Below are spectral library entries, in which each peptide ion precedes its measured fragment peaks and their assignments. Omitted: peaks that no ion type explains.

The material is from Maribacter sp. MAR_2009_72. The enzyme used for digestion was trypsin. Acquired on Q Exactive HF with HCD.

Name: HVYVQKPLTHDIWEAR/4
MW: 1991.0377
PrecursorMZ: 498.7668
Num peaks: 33
159.091 24 imm W
175.119 39 y(1)
183.149 31 int. PL-CO
209.139 58 a(2)
211.144 22 int. PL
228.134 9 int. VQ
235.144 19 int. VY-CO
237.134 81 b(2)
239.113 11 int. TH
246.155 69 y(2)
253.092 10 int. HD
263.138 11 int. VY
272.630 8 y(4)-NH3(2+)
312.191 8 int. PLT
354.140 12 int. THD
375.199 34 y(3)
382.187 42 b(3)-H2O
400.197 47 b(3)
440.233 40 b(11)(3+)
463.725 21 y(7)(2+)
514.249 25 y(8)(2+)
561.276 100 y(4)
564.277 30 int. PLTHD
570.793 11 y(9)(2+)
619.319 52 y(10)(2+)
627.321 29 b(5)
659.848 11 b(11)(2+)
674.360 51 y(5)
683.367 15 y(11)(2+)
789.387 58 y(6)
926.444 21 y(7)
1027.487 30 y(8)
1237.639 8 y(10)
Confidence: firm

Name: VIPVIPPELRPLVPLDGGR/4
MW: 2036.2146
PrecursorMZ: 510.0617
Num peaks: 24
158.093 5 y(1)-NH3
169.133 48 int. PV-CO
175.119 18 y(1)
183.149 17 int. IP-CO
185.165 59 a(2)
197.128 100 int. PV
211.144 7 int. IP
213.160 23 b(2)
289.162 55 y(3)
307.667 34 y(6)(2+)
310.212 32 b(3)
326.172 5 int. PLD
404.189 42 y(4)
409.281 5 b(4)
505.959 8 y(14)(3+)
506.296 12 y(14)(3+) M+1
517.274 18 y(5)
596.863 13 y(11)(2+)
606.379 15 b(11)(2+)
614.324 27 y(6)
709.908 24 y(13)(2+)
758.437 55 y(14)(2+)
814.976 16 y(15)(2+)
923.529 6 y(9)
Confidence: firm